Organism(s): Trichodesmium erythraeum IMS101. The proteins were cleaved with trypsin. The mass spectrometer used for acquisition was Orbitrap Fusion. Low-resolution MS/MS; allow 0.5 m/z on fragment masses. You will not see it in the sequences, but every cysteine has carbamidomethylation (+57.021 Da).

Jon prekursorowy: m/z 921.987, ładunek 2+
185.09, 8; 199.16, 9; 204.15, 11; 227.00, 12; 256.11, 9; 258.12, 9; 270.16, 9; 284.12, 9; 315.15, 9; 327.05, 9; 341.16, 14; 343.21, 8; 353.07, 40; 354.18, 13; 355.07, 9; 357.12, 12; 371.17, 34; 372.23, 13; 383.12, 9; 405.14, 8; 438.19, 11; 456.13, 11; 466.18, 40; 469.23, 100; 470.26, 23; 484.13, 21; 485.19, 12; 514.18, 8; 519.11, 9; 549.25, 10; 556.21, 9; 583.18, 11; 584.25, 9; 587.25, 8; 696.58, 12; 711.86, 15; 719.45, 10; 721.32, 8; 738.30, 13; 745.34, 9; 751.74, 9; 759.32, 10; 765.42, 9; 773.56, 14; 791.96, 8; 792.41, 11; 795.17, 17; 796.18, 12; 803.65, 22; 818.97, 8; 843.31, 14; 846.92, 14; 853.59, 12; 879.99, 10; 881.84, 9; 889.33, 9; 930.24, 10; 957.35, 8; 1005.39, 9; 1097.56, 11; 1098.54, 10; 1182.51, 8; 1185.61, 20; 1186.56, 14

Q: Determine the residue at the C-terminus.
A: K, that is, lysine.

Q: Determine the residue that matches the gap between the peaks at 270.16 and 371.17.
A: With a residue mass of 101.05, threonine (T) matches the gap of 101.01.

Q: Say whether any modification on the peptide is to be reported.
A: Yes. Modification list: cyclisation to pyroglutamate on the N-terminus.

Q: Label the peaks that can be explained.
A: y_4 469.23; y_10 1097.56; y_10^2 549.25; b_2 +[Gln->pyro-Glu]-QS 199.16; b_3 +A 270.16; b_4 +T 371.17; b_5 +L 484.13; b_6 +V 583.18; b_8 +YP 843.31; y_2-NH3 258.12; b_4-H2O 353.07; b_5-H2O 466.18; a_4 343.21; a_5 456.13; y_4 13C 470.26

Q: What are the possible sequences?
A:
1. [Gln->pyro-Glu]-QSATLVYPEGVFVPPQK [99%]